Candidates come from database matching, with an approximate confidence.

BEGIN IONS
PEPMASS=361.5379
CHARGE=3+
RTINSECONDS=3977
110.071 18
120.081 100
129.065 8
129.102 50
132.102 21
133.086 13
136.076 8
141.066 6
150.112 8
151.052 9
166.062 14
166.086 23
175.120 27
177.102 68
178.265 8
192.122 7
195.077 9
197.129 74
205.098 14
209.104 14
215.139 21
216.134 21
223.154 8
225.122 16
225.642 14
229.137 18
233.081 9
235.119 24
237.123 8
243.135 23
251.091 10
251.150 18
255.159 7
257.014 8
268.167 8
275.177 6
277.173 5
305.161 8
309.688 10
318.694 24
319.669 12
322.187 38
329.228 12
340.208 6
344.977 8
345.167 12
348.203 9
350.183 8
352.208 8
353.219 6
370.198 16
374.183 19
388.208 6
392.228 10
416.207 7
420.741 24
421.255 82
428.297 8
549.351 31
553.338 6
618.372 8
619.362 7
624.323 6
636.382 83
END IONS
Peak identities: y1 +R at 175.120; y2 +F at 322.187; y3 +V at 421.255; y4 +K at 549.351; y4(2+) at 275.177; y5 +S at 636.382; y5(2+) at 318.694; y6(2+) +F at 392.228; y7(2+) +G at 420.741; b2 +EL at 243.135; y2-NH3 at 305.161; y5-H2O at 618.372; y5-NH3 at 619.362; y5-H2O(2+) at 309.688; b2-H2O at 225.122; a2 at 215.139; internal-GF-CO at 177.102; internal-GF at 205.098; internal-SK at 216.134; F immonium at 120.081
Plausible peptides: {"ELGFSKVFR": 0.99}
Mods: none
Elemental formula: C51H79N13O13
Error: -0.1 ppm
Backbone bonds with an ion: 7 of 8
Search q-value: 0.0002
Protein match: Ribonucleoside-diphosphate reductase subunit M2 (RRM2, P31350)
Position in protein: 334-342
Neutral mass: 1081.592 Da
Order not shown by the fragments: E1-L2

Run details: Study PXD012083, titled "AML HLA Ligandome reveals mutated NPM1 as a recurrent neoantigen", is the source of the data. Sample origin: Homo sapiens. The sample: clinical group: acute myeloid leukemia; extract: HLA-bound peptides (immunoprecipitation). The analysis was done without digesting the sample with a protease. Acquired with HCD fragmentation.